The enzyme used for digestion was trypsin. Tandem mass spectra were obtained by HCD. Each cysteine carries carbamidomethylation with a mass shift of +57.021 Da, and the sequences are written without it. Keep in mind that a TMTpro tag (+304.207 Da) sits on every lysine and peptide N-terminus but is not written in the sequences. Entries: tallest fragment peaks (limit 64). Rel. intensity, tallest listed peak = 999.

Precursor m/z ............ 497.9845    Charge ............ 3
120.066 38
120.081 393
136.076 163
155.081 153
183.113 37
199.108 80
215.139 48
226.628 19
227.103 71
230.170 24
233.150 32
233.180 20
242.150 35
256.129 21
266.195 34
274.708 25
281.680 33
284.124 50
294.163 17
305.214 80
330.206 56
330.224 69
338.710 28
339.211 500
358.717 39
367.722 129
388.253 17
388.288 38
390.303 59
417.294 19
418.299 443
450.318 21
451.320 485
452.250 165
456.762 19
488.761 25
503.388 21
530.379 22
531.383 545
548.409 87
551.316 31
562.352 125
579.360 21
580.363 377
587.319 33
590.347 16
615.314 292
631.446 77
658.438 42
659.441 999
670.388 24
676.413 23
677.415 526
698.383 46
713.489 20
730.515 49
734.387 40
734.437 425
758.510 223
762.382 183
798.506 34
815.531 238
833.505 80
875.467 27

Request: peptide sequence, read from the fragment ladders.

The precursor, m/z 497.9845 with charge state 3+, has neutral mass 1490.932 Da.

Starting from water plus a proton (19.018), the y series reads from the C-terminus:
y1 451.320: +432.302 = K(+304.21)
y2 580.363: +129.043 = E
y3 677.415: +97.052 = P
y4 734.437: +57.022 = G
y5 833.505: +99.068 = V
Remainder from the last y ion to MH+: 658.43 = a stretch of undetermined residues

b ladder (N-terminus first), start = proton (1.007):
b1 418.299: +417.292 = L/I with the terminal +304.21
b2 531.383: +113.084 = L/I
b3 659.441: +128.058 = Q
b4 758.510: +99.069 = V
b5 815.531: +57.021 = G
Delta mass, final b ion to full peptide (MH+ minus water): 658.40 = a stretch of undetermined residues

Match = LLQVGPEK, mass (calc.) = 1490.932 Da. The steps do not tell L from I, so the letters chosen there are not shown by the ladders.

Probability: 99%
Fragment matches:
  155.081 internal-GP
  199.108 internal-PE-CO
  227.103 internal-PE
  242.150 internal-LQ
  281.680 y2-H2O²⁺
  284.124 internal-GPE
  305.214 tag ion
  330.206 y3-H2O²⁺
  339.211 y3²⁺
  358.717 y4-H2O²⁺
  367.722 y4²⁺
  390.303 a1
  418.299 b1
  451.320 y1
  503.388 a2
  531.383 b2
  562.352 y2-H2O
  580.363 y2
  631.446 a3
  659.441 b3
  677.415 y3
  730.515 a4
  734.437 y4
  758.510 b4
  798.506 b5-NH3
  815.531 b5
  833.505 y5